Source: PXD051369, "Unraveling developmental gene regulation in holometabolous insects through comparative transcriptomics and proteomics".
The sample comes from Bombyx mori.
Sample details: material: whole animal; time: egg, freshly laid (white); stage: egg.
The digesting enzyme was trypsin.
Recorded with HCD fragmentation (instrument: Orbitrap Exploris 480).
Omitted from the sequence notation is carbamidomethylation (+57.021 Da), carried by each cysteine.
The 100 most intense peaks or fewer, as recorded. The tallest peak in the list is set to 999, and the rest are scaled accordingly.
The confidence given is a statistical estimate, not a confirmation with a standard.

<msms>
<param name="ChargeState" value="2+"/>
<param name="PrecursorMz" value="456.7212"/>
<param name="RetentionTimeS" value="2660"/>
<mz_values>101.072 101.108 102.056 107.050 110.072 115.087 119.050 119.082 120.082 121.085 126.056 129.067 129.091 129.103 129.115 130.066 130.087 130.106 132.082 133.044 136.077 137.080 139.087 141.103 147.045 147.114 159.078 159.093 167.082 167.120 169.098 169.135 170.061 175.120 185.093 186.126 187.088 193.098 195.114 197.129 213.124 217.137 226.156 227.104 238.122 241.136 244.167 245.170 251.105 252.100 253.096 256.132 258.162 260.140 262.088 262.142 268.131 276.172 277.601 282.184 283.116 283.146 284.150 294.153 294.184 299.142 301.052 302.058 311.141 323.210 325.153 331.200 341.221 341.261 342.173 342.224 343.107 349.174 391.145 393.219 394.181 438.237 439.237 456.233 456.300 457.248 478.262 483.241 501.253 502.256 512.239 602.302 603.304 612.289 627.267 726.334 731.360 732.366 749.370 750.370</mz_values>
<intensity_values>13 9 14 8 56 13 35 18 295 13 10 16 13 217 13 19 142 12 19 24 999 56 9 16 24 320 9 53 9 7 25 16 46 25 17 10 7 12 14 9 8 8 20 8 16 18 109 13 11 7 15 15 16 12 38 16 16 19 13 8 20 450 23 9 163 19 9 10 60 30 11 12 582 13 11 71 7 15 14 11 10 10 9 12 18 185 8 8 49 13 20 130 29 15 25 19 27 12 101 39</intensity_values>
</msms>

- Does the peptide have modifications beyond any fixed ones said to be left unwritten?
  None to report.

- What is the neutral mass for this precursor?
  Using (m/z − 1.00728) × 2, the mass is 911.428 Da.

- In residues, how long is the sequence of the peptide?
  7 residues long.

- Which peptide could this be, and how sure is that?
  YFTCPPK, confident

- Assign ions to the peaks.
  136.077	imm. Y
341.221	y3
283.146	a2
147.114	y1
120.082	imm. F
129.103	y1-H2O
130.087	y1-NH3
602.302	y5
244.167	y2
749.370	y6
342.224	y3 isotope
311.141	b2
137.080	imm. Y isotope
501.253	y4
750.370	y6 isotope
262.088	internal TC
323.210	y3-H2O
603.304	y5 isotope
731.360	y6-H2O
133.044	imm. C(cam)
284.150	a2 isotope
226.156	y2-H2O
195.114	internal PP
121.085	imm. F isotope
502.256	y4 isotope
245.170	y2 isotope
732.366	y6-H2O isotope
394.181	b3-H2O
101.108	imm. K
483.241	y4-H2O
167.120	internal PP-CO

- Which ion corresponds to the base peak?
  The peak at m/z 136.077 is assigned to imm. Y, which represents the immonium ion of tyrosine.